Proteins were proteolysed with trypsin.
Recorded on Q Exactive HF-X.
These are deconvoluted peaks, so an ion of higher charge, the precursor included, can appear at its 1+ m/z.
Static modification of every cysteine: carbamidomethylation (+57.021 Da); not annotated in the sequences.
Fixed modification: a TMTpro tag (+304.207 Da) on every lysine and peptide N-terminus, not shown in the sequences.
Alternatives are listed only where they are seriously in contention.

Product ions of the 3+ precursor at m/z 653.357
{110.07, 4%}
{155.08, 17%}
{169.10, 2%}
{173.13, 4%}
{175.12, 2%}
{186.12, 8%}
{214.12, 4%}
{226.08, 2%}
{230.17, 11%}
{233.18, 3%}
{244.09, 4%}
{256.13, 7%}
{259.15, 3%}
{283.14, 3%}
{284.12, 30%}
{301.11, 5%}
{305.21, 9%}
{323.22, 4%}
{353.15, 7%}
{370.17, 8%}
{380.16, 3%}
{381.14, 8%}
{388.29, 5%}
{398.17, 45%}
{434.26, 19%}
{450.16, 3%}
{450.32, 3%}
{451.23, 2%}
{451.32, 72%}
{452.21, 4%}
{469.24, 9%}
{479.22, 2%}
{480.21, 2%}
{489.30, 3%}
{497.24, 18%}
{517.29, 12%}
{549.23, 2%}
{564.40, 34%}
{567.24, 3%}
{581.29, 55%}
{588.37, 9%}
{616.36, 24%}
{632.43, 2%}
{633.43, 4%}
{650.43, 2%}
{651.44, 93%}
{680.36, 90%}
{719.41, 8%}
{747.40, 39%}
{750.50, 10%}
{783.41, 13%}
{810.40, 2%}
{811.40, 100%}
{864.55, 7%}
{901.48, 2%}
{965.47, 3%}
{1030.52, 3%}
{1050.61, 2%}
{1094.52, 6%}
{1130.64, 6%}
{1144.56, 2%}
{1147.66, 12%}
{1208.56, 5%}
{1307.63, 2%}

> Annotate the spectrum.
b4 811.40
y3 651.44
b3 680.36
y1 451.32
b2 581.29
internal PGEN 398.17
b4-CH4SO 747.40
y2 564.40
internal PGE 284.12
b3-CH4SO 616.36
b1 434.26
internal PGENV 497.24
internal PG 155.08
a4 783.41
y7-NH3²⁺ 517.29
y8 1147.66
y4 750.50
whole tag 305.21
internal NV-CO 186.12
y5 864.55
b7 1094.52
y8-NH3 1130.64
b8 1208.56
internal GEN 301.11
internal NV 214.12
internal EN 244.09
y3-H2O 633.43
b6 965.47
b7-CH4SO 1030.52
b8-CH4SO 1144.56
y7 1050.61
internal EN-H2O 226.08
b9 1307.63
b6-CH4SO 901.48

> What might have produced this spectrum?
EM[+15.9949]VMPGENVSLK (0.99)